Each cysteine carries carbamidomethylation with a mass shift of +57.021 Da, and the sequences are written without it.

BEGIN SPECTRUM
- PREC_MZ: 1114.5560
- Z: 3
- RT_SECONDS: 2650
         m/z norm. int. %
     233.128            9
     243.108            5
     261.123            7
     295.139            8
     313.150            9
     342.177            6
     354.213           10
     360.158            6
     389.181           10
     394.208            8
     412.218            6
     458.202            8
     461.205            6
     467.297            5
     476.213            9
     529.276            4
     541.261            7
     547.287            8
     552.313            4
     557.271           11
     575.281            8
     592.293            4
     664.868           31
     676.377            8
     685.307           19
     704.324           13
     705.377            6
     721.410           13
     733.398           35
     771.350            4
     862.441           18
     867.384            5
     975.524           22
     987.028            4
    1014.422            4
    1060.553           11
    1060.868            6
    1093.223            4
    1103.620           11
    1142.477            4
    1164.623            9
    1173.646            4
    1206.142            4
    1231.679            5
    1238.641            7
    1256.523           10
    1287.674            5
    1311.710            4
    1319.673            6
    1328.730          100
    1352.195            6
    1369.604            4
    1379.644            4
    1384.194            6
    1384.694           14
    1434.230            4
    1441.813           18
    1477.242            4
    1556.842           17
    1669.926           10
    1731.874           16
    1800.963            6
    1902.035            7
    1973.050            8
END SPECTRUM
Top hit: YPQSVEYM[Oxidation]GANIATMLDIPQKLEGPGYALR
Match confidence: 0.98
Runners-up: none in contention
Elemental formula: C149H233N37O46S2
Mass error: -0.3 ppm
Bond coverage: 21 of 29
From protein: Methyl-coenzyme M reductase I subunit beta (mcrB, O27236)
Taxon: Methanothermobacter thermautotrophicus
Precursor neutral mass: 3340.646 Da
Residues the ladder does not order: Y1-P2, G9-A10, A13-T14, P25-R30
Peak annotations:
- y12, 1328.730
- y7, 733.398
- y12++, 664.868
- y9, 975.524
- y8, 862.441
- y13, 1441.813
- y14, 1556.842
- y25++ isotope, 1384.694
- y13++, 721.410
- b6, 704.324
- b5-H2O, 557.271
- y10, 1103.620
- int. PQK, 354.213
- b3, 389.181
- b11, 1256.523
- y15, 1669.926
- int. PQS, 313.150
- y22++, 1164.623
- a2, 233.128
- b4, 476.213
- y18, 1973.050
- a5, 547.287
- b5, 575.281
- y6, 676.377
- b4-H2O, 458.202
- int. PQS-H2O, 295.139
- b2, 261.123
- int. PQSVE, 541.261
- y16, 1800.963
- y25++, 1384.194
- int. TMLD, 461.205
- int. PQSV, 412.218
- y24++, 1319.673
- int. MLD, 360.158
- y25-CH4SO++, 1352.195
- int. IPQK, 467.297
- int. GAN, 243.108
- y24-CH4SO++, 1287.674
- y11, 1231.679
- b7, 867.384
- b10, 1142.477
- y18++, 987.028
- y12-NH3, 1311.710
- b12, 1369.604
- y10++, 552.313
- b8, 1014.422
- precursor-CH4SO+++, 1093.223
- y27++, 1477.242

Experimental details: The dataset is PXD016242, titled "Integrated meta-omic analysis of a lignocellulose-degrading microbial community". Experimental condition: organism: SEM1b microbial consortium (Ruminiclostridium thermocellum, Coprothermobacter proteolyticus, Methanothermobacter thermautotrophicus and others); material: cells from culture; medium: spruce cellulose medium; time: 18 h. Proteins were digested with trypsin. Instrument and fragmentation method: Q Exactive, HCD.